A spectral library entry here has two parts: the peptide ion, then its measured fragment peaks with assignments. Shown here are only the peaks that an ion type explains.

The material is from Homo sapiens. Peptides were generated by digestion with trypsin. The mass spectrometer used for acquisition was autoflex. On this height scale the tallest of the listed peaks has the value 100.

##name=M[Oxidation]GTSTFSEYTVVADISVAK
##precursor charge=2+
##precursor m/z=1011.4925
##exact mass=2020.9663
# Ion m/z, relative abundance, Ion
218.1502, 32, y2
306.1118, 16, b3
375.1331, 21, b4-H2O
404.2485, 34, y4
466.1915, 16, a5
494.1880, 23, b5
577.2567, 32, b6-CH4SO
623.2539, 17, b6-H2O
632.3508, 20, y6
703.3939, 93, y7
802.4628, 100, y8
839.3188, 21, b8-H2O
857.3307, 16, b8
901.5345, 48, y9
909.4515, 14, y17++
1002.3845, 19, b9-H2O
1002.4835, 88, p-H2O++
1002.5860, 31, y10
1121.4335, 18, b10
1165.6448, 38, y11
1202.5142, 16, b11-H2O
Reliability: very high

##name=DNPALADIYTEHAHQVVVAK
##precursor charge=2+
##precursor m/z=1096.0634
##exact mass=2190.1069
# Ion m/z, relative abundance, Ion
317.2186, 79, y3
398.1682, 17, b4
494.2282, 23, b5-NH3
511.2488, 31, b5
697.3061, 24, b7
747.9011, 15, y13++
780.4644, 17, y7
805.4218, 24, y14++
810.3977, 54, b8
830.3664, 34, b15-NH3++
838.8857, 18, b15++
879.4147, 26, b16-H2O++
888.4203, 23, b16++
981.5134, 100, y18++
987.4894, 36, b18++
988.5658, 59, y9
1023.0219, 14, b19++
1038.5363, 22, y19++
1039.0444, 45, y19++ 13C
1087.5536, 67, p-NH3++
1381.7406, 13, y12
1494.8124, 24, y13
Reliability: very high

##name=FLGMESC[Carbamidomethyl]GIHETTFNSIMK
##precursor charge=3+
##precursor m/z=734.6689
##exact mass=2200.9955
# Ion m/z, relative abundance, Ion
233.1653, 9, a2
261.1584, 8, b2
278.1541, 2, y2
318.1763, 7, b3
421.2257, 4, a4
449.2190, 2, b4
578.2612, 5, b5
604.2870, 5, y10++
681.7943, 3, b12++
685.6455, 6, y18+++
728.6760, 2, p-H2O+++
812.8727, 12, y14++
840.4266, 5, y7
868.8963, 2, y15-NH3++
877.3972, 16, y15++
941.4762, 4, y8
942.9119, 5, y16++
943.4139, 11, y16++ 13C
962.4208, 4, y17-H2O++
971.4271, 100, y17++
1019.4574, 2, b18-H2O++
1027.9661, 11, y18++
1028.4708, 15, y18++ 13C
1070.5189, 4, y9
1207.5770, 4, y10
Reliability: very high

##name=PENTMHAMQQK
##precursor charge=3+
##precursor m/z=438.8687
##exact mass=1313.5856
# Ion m/z, relative abundance, Ion
257.1594, 31, y2-H2O
275.1674, 20, y2
403.2321, 24, y3
414.1991, 31, a4
424.1801, 33, b4-H2O
442.1944, 75, b4
484.1962, 25, NTMH internal
512.2042, 27, b9-NH3++
517.2401, 28, y4-NH3
534.2700, 56, y4
536.2360, 19, y9-NH3++
605.3039, 90, y5
609.2769, 29, y10++
710.2823, 29, b6
742.3566, 100, y6
Reliability: very high

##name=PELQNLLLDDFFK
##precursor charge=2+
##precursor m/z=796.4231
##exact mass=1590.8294
# Ion m/z, relative abundance, Ion
227.0992, 26, b2
340.1823, 37, b3
468.2451, 83, b4
556.2690, 26, y4
582.2794, 30, b5
671.2978, 54, y5
678.3483, 29, b6-NH3
695.3657, 100, b6
784.3793, 94, y6
787.4127, 26, p-H2O++
787.9089, 44, p-NH3++
808.4515, 36, b7
897.4699, 82, y7
1010.5603, 37, y8
1124.5662, 33, y9
1252.6647, 22, y10
1494.7600, 18, y12
Reliability: very high